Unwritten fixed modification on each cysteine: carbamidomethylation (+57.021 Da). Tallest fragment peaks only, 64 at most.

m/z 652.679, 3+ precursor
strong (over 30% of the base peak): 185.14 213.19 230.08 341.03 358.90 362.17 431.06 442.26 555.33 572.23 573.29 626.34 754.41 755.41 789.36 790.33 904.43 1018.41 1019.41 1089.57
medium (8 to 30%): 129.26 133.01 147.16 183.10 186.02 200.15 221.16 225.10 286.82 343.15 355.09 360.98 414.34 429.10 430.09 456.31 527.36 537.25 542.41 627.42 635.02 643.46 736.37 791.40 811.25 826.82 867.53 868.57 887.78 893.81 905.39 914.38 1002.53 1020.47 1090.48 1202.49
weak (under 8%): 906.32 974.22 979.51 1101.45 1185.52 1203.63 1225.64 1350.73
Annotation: 147.16 is y1+ +K, 362.17 is y3+ +SQ, 572.23 is y5+ +PL, 286.82 is y5++, 789.36 is y7+ +GC, 904.43 is y8+ +D, 1018.41 is y9+ +N, 1089.57 is y10+ +A, 1202.49 is y11+ +L, 213.19 is b2+ +VI, 442.26 is b4+ +TQ, 555.33 is b5+ +I, 626.34 is b6+ +A, 754.41 is b7+ +Q, 867.53 is b8+ +L, 1185.52 is y11-NH3+, 736.37 is b7-H2O+, 185.14 is a2+, 573.29 is y5+ isotope, 627.42 is b6+ isotope, 755.41 is b7+ isotope, 790.33 is y7+ isotope, 1090.48 is y10+ isotope, 1203.63 is y11+ isotope
First choice: VITQIAQLANDGCPLSQK
Assignment confidence: 99%
Mods: only the fixed ones; Intensity explained: 53%; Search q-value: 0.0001; Taxon: Danio rerio; Measured neutral mass: 1955.015 Da; Residues whose order the peaks leave open: V1-I2, T3-Q4, G12-C13, P14-L15, S16-Q17

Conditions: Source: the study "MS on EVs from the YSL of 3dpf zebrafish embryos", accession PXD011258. This one is from Danio rerio. Embryos dissociated with collagenase I; exosomes isolated from supernatant by ultracentrifugation; GFP-trap enrichment; nanoLC C18 100 min gradient on Orbitrap Fusion, HCD with ion trap MS2. Recorded for this sample: material: extracellular vesicles. Protease: trypsin. The fragmentation method was HCD, and the measurements were made on LTQ Orbitrap. Expect fragment mass errors of up to 0.5 m/z.